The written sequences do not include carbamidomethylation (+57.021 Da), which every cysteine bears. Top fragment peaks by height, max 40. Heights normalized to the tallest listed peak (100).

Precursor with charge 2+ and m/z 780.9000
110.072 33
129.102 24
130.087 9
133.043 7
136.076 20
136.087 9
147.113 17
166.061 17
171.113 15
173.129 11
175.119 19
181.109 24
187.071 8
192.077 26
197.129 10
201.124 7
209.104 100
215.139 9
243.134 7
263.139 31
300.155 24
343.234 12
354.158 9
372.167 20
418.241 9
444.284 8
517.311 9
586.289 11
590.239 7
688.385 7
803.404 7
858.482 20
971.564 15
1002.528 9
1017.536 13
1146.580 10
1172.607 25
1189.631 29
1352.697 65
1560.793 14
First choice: AHYW(diox)LNNIVATAR
Certainty: high, 90%
Elemental formula: C70H105N21O20 | Calculated monoisotopic mass: 1559.7845 Da | Measured neutral mass: 1559.785 Da | Stretches of unproven order: A1-H2, N6-I8, A10-A12
Ions assigned:
mz,ion
110.07,imm(H)
136.08,imm(Y)
171.11,int. VA
175.12,y1
181.11,a2
209.10,b2
354.16,b3-H2O
372.17,b3
418.24,y4
517.31,y5
590.24,b4
858.48,y8
971.56,y9
1172.61,y10-NH3
1189.63,y10
1352.70,y11
1560.79,precursor

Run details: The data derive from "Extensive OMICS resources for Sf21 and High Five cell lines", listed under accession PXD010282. Organisms in this study: Spodoptera frugiperda and Trichoplusia ni. Sample conditions: strain: Sf21; material: cells; extract: tryptic peptides, high pH reversed-phase prefractionated; method: MaxQuant Andromeda peak list, HCD FTMS. Protein cleavage by trypsin. Where isotope peaks gave a fragment's charge, it was converted to its singly charged m/z.